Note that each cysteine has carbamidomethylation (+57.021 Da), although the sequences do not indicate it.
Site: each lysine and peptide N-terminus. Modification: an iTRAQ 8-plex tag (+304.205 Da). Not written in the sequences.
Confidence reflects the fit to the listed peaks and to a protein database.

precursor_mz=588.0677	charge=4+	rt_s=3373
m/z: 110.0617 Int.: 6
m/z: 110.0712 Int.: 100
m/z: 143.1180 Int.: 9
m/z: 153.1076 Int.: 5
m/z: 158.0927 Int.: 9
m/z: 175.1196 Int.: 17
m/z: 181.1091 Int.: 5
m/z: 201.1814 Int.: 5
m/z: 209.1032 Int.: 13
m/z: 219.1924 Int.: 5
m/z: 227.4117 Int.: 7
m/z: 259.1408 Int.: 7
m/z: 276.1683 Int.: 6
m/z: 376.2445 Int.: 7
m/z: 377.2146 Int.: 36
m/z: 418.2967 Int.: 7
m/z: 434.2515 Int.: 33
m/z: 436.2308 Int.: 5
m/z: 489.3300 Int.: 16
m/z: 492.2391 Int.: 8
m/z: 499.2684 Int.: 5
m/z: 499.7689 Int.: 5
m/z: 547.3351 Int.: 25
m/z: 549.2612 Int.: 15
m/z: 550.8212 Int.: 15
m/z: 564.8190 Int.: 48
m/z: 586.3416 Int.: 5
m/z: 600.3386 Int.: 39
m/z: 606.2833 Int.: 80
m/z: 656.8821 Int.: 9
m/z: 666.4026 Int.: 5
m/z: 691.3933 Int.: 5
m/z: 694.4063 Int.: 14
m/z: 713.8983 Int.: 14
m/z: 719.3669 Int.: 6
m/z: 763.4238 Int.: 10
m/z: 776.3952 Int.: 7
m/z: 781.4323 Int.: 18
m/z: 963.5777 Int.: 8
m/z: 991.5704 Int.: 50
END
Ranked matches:
1. ELFSPLHALNFGIGGDTTR [0.99]
Calculated monoisotopic mass: 2348.2431 Da; Bond coverage: 17 of 18; Taxon: Capra hircus
Annotated peaks:
110.0712 → imm H
158.0927 → y1-NH3
175.1196 → y1
181.1091 → internal HA-CO
209.1032 → internal HA
259.1408 → y2-NH3
276.1683 → y2
377.2146 → y3
434.2515 → b1
436.2308 → internal HALN
492.2391 → y4
547.3351 → b2
549.2612 → y5
564.8190 → b7++
600.3386 → b8++
606.2833 → y6
656.8821 → b9++
666.4026 → a3
694.4063 → b3
713.8983 → b10++
719.3669 → y7
763.4238 → b4-H2O
776.3952 → y8
781.4323 → b4
963.5777 → a6
991.5704 → b6

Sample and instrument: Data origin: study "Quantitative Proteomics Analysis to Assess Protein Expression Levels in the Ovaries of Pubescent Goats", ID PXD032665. Sample species: Capra hircus. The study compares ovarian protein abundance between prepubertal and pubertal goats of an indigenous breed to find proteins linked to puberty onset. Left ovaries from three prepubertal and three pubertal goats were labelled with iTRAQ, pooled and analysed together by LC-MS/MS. Conditions of this sample: strain: Anhui white goat; material: ovary; itraq mix: prepubertal and pubertal ovaries. The sample was digested using trypsin. Acquisition instrument: Q Exactive HF.